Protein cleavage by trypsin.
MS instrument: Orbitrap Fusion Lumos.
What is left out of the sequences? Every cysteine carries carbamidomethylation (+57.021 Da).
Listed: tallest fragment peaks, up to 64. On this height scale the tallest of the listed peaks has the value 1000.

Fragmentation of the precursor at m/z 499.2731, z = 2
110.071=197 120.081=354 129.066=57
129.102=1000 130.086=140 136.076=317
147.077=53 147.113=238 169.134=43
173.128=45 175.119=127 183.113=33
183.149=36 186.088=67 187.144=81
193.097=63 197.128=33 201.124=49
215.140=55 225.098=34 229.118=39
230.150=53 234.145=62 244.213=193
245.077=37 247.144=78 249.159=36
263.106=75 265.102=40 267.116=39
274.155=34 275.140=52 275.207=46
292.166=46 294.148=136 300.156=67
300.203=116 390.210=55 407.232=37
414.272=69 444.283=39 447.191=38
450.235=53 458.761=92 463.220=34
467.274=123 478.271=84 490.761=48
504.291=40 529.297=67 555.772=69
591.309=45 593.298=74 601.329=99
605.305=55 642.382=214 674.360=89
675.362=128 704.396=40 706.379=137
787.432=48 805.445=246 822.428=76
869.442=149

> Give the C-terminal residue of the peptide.
Lysine, written K.

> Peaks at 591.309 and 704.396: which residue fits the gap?
Delta = 113.087; match: leucine or isoleucine (L/I) (residue mass 113.084).

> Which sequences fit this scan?
KYIDALM(ox)K (prob. 0.99)

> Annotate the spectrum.
129.10 → y1-H2O
130.09 → y1-NH3
136.08 → immonium Y
147.11 → y1
230.15 → y2-CH4SO
274.16 → b2-H2O
275.14 → b2-NH3
292.17 → b2
294.15 → y2
300.16 → internal-IDA
390.21 → y3-NH3
407.23 → y3
414.27 → y4-CH4SO
447.19 → internal-DALM(ox)
463.22 → internal-YIDA
467.27 → p-CH4SO^2+
478.27 → y4
490.76 → p-NH3^2+
529.30 → y5-CH4SO
591.31 → b5
593.30 → y5
642.38 → y6-CH4SO
704.40 → b6
706.38 → y6
787.43 → b7-CH4SO
805.45 → y7-CH4SO
869.44 → y7

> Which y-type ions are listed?
y1, y2, y3, y4, y5, y6 and y7.